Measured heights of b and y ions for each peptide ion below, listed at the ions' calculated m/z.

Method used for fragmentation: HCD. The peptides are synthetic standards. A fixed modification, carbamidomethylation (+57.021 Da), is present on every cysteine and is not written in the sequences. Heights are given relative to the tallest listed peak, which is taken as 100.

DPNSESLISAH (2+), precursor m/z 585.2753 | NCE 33
156.0768(100) (y1)
213.0870(6) (b2)
227.1139(9) (y2)
314.1459(18) (y3)
327.1299(4) (b3)
414.1619(3) (b4)
427.2299(8) (y4)
527.7618(5) (y10^2)
540.3140(4) (y5)
627.3461(11) (y6)
630.2366(1) (b6)
756.3887(6) (y7)
843.4207(8) (y8)
957.4636(4) (y9)

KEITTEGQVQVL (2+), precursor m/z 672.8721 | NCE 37
132.1019(19) (y1)
231.1703(32) (y2)
258.1448(7) (b2)
351.6871(2) (b6^2)
371.2289(23) (b3)
380.1978(5) (b7^2)
444.2271(7) (b8^2)
472.2766(13) (b4)
493.7613(4) (b9^2)
573.3243(12) (b5)
702.3668(32) (b6)
759.3883(16) (b7)
887.4469(100) (b8)
986.5153(39) (b9)
1114.5739(18) (b10)

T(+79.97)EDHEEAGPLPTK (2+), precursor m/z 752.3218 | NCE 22
147.1128(7) (y1)
345.2133(92) (y3)
539.7800(100) (y10^2)
597.2935(64) (y11^2)
612.3715(23) (y6)
661.8148(36) (y12^2)
683.4086(25) (y7)
812.4512(19) (y8)
821.2349(14) (b6)
892.2720(9) (b7)
941.4938(18) (y9)
1078.5527(13) (y10)
1159.4303(40) (b10)

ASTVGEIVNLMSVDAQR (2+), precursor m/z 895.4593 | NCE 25
175.1190(7) (y1)
260.1241(10) (b3)
303.1775(6) (y2)
359.1925(10) (b4)
374.2146(15) (y3)
416.2140(3) (b5)
489.2416(36) (y4)
517.2584(4) (y9^2)
545.2566(21) (b6)
588.3100(13) (y5)
623.3347(3) (y11^2)
658.3406(21) (b7)
675.3420(58) (y6)
716.3666(2) (y13^2)
757.4091(12) (b8)
765.9009(9) (y14^2)
806.3825(74) (y7)
816.4247(6) (y15^2)
859.9407(2) (y16^2)
871.4520(7) (b9)
919.4666(26) (y8)
984.5360(19) (b10)
1033.5095(95) (y9)
1115.5765(10) (b11)
1132.5779(100) (y10)
1202.6085(2) (b12)
1245.6620(44) (y11)
1374.7046(16) (y12)
1416.7039(2) (b14)
1431.7261(55) (y13)
1530.7944(4) (y14)
1615.7996(2) (b16)

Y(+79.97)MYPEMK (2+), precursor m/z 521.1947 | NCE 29
147.1128(11) (y1)
278.1533(27) (y2)
334.1596(2) (y5^2)
375.0774(34) (b2)
407.1959(6) (y3)
504.2487(100) (y4)
538.1407(3) (b3)
667.3120(75) (y5)
798.3525(9) (y6)

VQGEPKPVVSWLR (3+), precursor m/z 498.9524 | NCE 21
228.1343(22) (b2)
281.1608(1) (y4^2)
285.1557(1) (b3)
414.1983(4) (b4)
418.2372(2) (b8^2)
428.7556(7) (y7^2)
467.7715(2) (b9^2)
474.2823(2) (y3)
541.3295(15) (y9^2)
561.3143(7) (y4)
634.3615(100) (y11^2)
639.3461(1) (b6)
660.3828(4) (y5)
698.3908(15) (y12^2)
856.5040(6) (y7)

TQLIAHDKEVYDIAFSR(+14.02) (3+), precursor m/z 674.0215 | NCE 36
189.1346(45) (y1)
230.1135(100) (b2)
343.1976(27) (b3)
423.2350(21) (y3)
494.2722(56) (y4)
607.3562(50) (y5)
722.3832(43) (y6)
747.3728(22) (y12^2)
782.8914(22) (y13^2)
839.4334(8) (y14^2)
885.4465(52) (y7)
895.9754(24) (y15^2)
984.5149(30) (y8)
1036.5422(5) (b9)
1113.5575(22) (y9)
1241.6525(17) (y10)
1356.6794(23) (y11)

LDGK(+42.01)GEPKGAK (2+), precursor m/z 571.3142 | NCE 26
147.1128(10) (y1)
218.1499(3) (y2)
229.1183(11) (b2)
275.1714(12) (y3)
286.1397(5) (b3)
428.7480(6) (y8^2)
456.2453(13) (b4)
457.2587(100) (y9^2)
500.3191(37) (y5)
513.2667(2) (b5)
514.7722(39) (y10^2)
629.3617(5) (y6)
642.3093(13) (b6)
686.3832(56) (y7)
856.4887(5) (y8)
913.5101(21) (y9)
995.5156(8) (b10)
1028.5371(12) (y10)

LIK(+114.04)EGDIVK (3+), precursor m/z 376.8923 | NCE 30
147.1128(100) (y1)
180.1363(2) (y3^2)
227.1754(21) (b2)
235.1603(3) (b3^2)
246.1812(66) (y2)
299.6816(1) (b4^2)
359.2653(35) (y3)
451.7507(24) (y7^2)
469.3133(5) (b3)
474.2922(12) (y4)
508.2928(10) (y8^2)
531.3137(83) (y5)
598.3559(1) (b4)
660.3563(91) (y6)
770.4043(8) (b6)
902.4942(8) (y7)

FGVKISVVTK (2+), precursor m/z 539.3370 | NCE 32
147.1128(80) (y1)
205.0972(40) (b2)
248.1605(100) (y2)
304.1656(10) (b3)
347.2289(21) (y3)
387.7578(19) (y7^2)
432.2605(15) (b4)
446.2973(8) (y4)
465.8028(18) (y9^2)
533.3293(39) (y5)
545.3446(19) (b5)